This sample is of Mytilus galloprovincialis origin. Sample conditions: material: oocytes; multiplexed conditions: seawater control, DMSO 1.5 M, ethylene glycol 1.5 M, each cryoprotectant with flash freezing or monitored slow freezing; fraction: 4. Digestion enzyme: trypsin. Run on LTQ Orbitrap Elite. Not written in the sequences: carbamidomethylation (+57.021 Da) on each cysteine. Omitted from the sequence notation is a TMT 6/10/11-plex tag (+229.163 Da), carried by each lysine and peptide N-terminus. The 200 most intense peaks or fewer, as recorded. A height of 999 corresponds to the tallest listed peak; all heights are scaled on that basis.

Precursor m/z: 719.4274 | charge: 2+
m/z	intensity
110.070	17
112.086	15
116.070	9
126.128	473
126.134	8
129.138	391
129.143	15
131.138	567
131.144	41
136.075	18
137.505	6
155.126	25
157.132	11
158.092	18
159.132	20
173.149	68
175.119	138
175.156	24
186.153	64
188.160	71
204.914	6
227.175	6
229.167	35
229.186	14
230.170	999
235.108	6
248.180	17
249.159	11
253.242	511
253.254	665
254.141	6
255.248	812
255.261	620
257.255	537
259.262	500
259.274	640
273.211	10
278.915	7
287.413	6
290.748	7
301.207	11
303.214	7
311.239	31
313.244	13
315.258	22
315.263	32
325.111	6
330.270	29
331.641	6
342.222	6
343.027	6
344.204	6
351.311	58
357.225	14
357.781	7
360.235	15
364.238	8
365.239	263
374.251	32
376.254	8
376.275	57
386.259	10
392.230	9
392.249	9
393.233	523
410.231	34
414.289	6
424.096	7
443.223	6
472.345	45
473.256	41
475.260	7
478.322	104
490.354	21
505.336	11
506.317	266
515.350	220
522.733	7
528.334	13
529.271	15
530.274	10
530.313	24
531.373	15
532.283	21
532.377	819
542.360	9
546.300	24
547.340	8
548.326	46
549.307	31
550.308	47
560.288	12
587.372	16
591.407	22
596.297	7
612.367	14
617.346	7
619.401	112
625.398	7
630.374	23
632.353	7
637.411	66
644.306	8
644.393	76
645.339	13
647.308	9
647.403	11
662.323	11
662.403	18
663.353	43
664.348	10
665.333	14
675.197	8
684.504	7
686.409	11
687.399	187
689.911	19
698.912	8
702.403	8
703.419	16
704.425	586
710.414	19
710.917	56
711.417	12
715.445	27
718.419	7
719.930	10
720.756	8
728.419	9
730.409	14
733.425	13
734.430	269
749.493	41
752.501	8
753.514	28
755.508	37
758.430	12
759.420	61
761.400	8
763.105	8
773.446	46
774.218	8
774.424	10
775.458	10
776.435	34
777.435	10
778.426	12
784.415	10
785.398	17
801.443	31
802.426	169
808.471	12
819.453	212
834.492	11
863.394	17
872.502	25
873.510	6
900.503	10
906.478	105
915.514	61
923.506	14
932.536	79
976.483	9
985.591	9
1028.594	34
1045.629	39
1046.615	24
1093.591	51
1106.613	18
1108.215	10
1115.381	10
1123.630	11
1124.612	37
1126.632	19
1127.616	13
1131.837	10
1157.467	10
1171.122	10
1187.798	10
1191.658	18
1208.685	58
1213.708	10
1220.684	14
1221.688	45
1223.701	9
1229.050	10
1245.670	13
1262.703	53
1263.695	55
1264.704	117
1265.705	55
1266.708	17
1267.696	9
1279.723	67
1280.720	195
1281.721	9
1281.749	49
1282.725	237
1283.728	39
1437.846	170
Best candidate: YILN(deam)GDKR
Assignment confidence: 99%
Also possible: nothing close
PTMs: deamidation on N4
Elemental formula: C59[13C]8H110N14[15N]2O18
Calculated monoisotopic mass: 1436.8393 Da
Intensity explained: 48%
Bond coverage: 7 of 7
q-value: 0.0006
Order taken from the database: none
Fragment ions: 112.09 -> imm(R-NH3); 126.13 -> reporter; 126.13 -> reporter; 129.14 -> reporter; 129.14 -> reporter; 131.14 -> reporter; 131.14 -> reporter; 136.08 -> imm(Y); 158.09 -> y1-NH3; 175.12 -> y1; 230.17 -> cleaved tag; 344.20 -> y4-NH3^2; 365.24 -> a1; 393.23 -> b1; 410.23 -> y5^2; 478.32 -> a2; 506.32 -> b2; 515.35 -> y2-NH3; 530.31 -> internal GDK; 532.38 -> y2; 591.41 -> a3; 619.40 -> b3; 630.37 -> y3-NH3; 645.34 -> internal N(deam)GDK; 647.40 -> y3; 686.41 -> y4-H2O; 687.40 -> y4-NH3; 704.43 -> y4; 710.92 -> precursor-NH3^2; 711.42 -> precursor-NH3^2 M+1; 734.43 -> b4; 773.45 -> b5-H2O; 774.42 -> b5-NH3; 801.44 -> y5-H2O; 802.43 -> y5-NH3; 819.45 -> y5; 906.48 -> b6; 915.51 -> y6-NH3; 932.54 -> y6; 1028.59 -> y7-NH3; 1045.63 -> y7; 1437.85 -> precursor